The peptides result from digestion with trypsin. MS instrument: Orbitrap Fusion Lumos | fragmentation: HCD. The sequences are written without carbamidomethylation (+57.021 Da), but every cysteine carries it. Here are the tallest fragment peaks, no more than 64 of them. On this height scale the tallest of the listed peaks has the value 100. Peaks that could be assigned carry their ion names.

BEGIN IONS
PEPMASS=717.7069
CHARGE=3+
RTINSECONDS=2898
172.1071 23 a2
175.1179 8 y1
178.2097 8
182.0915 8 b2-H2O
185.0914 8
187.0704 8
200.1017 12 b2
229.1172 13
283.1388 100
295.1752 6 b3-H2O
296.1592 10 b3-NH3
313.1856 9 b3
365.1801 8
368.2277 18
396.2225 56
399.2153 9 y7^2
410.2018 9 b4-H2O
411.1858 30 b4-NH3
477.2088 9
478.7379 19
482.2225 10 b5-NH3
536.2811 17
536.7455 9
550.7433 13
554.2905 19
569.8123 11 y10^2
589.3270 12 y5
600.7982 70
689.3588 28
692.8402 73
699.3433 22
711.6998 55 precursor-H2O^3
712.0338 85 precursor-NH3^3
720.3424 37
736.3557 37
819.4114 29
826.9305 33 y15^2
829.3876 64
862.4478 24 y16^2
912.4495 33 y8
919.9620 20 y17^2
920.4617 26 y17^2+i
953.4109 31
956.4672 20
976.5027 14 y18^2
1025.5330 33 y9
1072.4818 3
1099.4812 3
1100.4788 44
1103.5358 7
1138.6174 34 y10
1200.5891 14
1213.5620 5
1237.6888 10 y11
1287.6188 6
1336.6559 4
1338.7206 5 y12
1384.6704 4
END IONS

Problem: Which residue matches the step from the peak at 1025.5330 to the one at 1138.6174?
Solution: The interval measures 113.0844 and matches leucine or isoleucine (L/I), residue mass 113.0841.

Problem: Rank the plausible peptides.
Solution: QALDAADQTVLLDHAAELTR (firm)
Likely also present: AASPHSLCEFIDASPSPFHVCATAAAR, 4+, precursor 718.34. Ions: y7 = 720.3424 | y8 = 819.4114 | b9 = 953.4109 | y9 = 956.4672 | b10 = 1100.4788 | y10 = 1103.5358 | y11 = 1200.5891 | b11 = 1213.5620 | y12 = 1287.6188 | y13 = 1384.6704